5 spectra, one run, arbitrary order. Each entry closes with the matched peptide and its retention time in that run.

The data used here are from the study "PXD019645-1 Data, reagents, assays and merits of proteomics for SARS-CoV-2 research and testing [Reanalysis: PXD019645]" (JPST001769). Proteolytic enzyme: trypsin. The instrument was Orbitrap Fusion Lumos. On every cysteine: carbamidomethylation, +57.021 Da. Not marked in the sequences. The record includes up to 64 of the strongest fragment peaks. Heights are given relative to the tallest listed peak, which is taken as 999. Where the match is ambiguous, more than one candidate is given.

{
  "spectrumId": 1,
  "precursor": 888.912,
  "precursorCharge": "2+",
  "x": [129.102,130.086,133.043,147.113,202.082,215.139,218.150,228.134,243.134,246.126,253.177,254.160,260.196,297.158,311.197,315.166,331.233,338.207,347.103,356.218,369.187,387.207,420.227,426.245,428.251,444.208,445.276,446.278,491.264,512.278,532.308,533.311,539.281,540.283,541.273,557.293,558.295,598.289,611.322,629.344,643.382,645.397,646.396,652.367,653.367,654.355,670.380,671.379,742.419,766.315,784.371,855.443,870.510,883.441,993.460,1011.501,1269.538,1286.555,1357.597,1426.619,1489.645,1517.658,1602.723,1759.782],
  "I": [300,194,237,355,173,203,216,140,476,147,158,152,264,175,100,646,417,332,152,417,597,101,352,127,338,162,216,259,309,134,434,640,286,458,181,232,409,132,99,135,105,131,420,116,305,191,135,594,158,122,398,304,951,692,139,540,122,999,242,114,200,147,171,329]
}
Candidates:
#1 RPDQTWVQCDACLK, very high, 99%
Explained peaks: 129.102 is y1-H2O; 130.086 is y1-NH3; 133.043 is immonium C(cam); 147.113 is y1; 254.160 is b2; 260.196 is y2; 347.103 is internal CDA; 369.187 is b3; 420.227 is y3; 491.264 is y4; 598.289 is b5; 766.315 is y6; 784.371 is b6; 855.443 is a7; 883.441 is b7; 1011.501 is b8; 1269.538 is b10-NH3; 1286.555 is b10; 1357.597 is b11
Elution time: 7.4 minutes

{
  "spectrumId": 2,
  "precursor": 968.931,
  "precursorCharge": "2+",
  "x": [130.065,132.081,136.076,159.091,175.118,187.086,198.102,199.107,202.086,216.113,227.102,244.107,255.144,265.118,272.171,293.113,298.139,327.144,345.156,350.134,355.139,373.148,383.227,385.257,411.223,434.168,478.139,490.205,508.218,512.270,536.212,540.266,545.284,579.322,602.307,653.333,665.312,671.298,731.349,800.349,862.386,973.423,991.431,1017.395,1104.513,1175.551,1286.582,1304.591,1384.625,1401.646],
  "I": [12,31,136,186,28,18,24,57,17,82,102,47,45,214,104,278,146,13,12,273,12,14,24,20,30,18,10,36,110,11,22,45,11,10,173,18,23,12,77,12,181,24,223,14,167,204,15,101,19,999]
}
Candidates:
#1 YEGWPEALEMEGCIPR, very high, 99%
Explained peaks: 136.076 is immonium Y; 159.091 is immonium W; 175.118 is y1; 199.107 is internal PE-CO; 216.113 is internal GW-CO; 227.102 is internal PE; 244.107 is internal GW; 255.144 is y2-NH3; 265.118 is a2; 272.171 is y2; 293.113 is b2; 298.139 is internal PEA; 350.134 is b3; 355.139 is internal EGW-H2O; 373.148 is internal EGW; 385.257 is y3; 411.223 is internal PEAL; 478.139 is internal MEGC; 508.218 is a4; 536.212 is b4; 540.266 is internal PEALE; 545.284 is y4; 602.307 is y5; 731.349 is y6; 862.386 is y7; 973.423 is y8-H2O; 991.431 is y8; 1104.513 is y9; 1175.551 is y10; 1286.582 is y11-H2O; 1304.591 is y11; 1384.625 is y12-NH3; 1401.646 is y12
Elution time: 14.0 minutes

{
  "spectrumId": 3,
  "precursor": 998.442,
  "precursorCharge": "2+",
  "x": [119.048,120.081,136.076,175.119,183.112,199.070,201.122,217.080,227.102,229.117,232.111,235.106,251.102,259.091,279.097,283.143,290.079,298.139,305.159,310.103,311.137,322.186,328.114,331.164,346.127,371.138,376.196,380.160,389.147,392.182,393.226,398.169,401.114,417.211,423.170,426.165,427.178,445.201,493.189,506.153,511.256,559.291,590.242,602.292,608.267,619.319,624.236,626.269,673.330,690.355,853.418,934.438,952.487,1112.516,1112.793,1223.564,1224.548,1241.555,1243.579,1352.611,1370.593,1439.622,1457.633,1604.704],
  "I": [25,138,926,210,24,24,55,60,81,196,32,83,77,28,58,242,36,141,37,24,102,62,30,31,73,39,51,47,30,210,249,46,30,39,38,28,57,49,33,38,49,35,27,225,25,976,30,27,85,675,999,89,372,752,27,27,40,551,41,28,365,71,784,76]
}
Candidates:
#1 LDYFSEECVYAPEAFR, very high, 99%
Explained peaks: 120.081 is immonium F; 136.076 is immonium Y; 175.119 is y1; 199.070 is internal SE-H2O; 201.122 is a2; 217.080 is internal SE; 227.102 is internal PE; 229.117 is b2; 235.106 is internal FS; 251.102 is internal DY-CO; 259.091 is internal EE; 279.097 is internal DY; 283.143 is internal YF-CO; 290.079 is internal EC; 298.139 is internal APE; 305.159 is y2-NH3; 311.137 is internal YF; 322.186 is y2; 371.138 is internal ECV-H2O; 376.196 is y3-NH3; 380.160 is internal YFS-H2O; 389.147 is internal ECV; 392.182 is b3; 393.226 is y3; 398.169 is internal YFS; 423.170 is internal CVY; 426.165 is internal DYF; 493.189 is internal FSEE; 506.153 is internal SEEC; 602.292 is y5-NH3; 608.267 is b5-H2O; 619.319 is y5; 673.330 is y6-NH3; 690.355 is y6; 853.418 is y7; 952.487 is y8; 1112.516 is y9; 1241.555 is y10; 1370.593 is y11; 1439.622 is y12-H2O; 1457.633 is y12; 1604.704 is y13
Elution time: 13.8 minutes

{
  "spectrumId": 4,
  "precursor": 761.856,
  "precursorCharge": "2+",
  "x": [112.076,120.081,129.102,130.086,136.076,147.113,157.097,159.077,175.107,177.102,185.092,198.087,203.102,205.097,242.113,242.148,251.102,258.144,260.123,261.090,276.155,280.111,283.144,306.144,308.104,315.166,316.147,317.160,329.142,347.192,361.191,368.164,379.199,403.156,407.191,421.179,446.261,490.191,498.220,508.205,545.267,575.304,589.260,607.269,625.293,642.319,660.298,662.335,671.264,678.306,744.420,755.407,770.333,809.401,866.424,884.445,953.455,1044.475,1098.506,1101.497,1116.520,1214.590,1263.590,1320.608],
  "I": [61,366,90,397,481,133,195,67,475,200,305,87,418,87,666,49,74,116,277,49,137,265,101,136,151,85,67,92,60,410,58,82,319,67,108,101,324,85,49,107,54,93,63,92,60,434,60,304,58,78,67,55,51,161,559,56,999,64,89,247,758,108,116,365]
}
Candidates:
#1 TTGFYSGFSEVAEK, very high, 99%
Explained peaks: 120.081 is immonium F; 129.102 is y1-H2O; 130.086 is y1-NH3; 136.076 is immonium Y; 147.113 is y1; 159.077 is internal TG; 175.107 is a2; 177.102 is internal GF-CO; 185.092 is b2-H2O; 203.102 is b2; 205.097 is internal GF; 242.113 is b3-H2O; 251.102 is internal YS; 258.144 is y2-H2O; 260.123 is b3; 276.155 is y2; 306.144 is internal TGF; 316.147 is internal SEV; 347.192 is y3; 379.199 is a4; 407.191 is b4; 446.261 is y4; 575.304 is y5; 662.335 is y6; 809.401 is y7; 866.424 is y8; 953.455 is y9; 1098.506 is y10-H2O; 1116.520 is y10; 1263.590 is y11; 1320.608 is y12
Elution time: 10.4 minutes

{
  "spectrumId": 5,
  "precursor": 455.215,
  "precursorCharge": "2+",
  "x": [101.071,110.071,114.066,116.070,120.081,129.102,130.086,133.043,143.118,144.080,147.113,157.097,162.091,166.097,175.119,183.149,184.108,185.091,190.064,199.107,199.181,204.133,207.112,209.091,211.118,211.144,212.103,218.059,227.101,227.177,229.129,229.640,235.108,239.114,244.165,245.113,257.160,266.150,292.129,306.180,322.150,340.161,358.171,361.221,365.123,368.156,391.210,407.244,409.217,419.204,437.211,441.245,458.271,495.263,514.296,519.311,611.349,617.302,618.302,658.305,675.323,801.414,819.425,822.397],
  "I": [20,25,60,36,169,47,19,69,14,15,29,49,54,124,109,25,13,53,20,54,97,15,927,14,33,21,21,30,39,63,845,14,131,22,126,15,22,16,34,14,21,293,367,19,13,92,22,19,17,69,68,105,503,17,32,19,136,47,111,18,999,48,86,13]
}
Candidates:
#1 SFGCPSVR, very high, 99%
Explained peaks: 120.081 is immonium F; 133.043 is immonium C(cam); 157.097 is internal PS-CO; 175.119 is y1; 185.091 is internal PS; 190.064 is internal GC-CO; 207.112 is a2; 218.059 is internal GC; 229.640 is y4 2+; 235.108 is b2; 257.160 is y2-NH3; 292.129 is b3; 361.221 is y3; 441.245 is y4-NH3; 458.271 is y4; 618.302 is y5; 658.305 is y6-NH3; 675.323 is y6; 822.397 is y7
Elution time: 5.5 minutes